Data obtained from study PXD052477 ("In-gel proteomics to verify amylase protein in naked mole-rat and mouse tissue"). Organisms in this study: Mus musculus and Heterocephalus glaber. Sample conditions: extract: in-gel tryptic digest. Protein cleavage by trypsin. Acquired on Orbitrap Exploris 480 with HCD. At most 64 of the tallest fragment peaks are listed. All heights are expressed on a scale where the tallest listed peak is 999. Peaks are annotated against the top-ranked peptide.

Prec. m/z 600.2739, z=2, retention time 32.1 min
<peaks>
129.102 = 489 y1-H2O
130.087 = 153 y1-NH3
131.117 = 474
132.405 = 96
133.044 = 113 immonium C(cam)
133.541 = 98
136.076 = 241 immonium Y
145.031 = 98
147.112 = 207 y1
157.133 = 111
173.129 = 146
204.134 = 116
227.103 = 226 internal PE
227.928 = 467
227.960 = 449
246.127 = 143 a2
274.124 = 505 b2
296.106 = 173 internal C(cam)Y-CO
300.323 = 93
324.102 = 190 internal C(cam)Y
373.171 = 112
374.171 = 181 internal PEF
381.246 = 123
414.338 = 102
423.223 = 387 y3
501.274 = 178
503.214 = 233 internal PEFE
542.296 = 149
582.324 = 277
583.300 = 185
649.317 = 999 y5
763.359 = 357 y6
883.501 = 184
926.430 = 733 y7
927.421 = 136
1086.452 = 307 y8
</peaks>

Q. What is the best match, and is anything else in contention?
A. LC(cam)YNPEFEK (99%)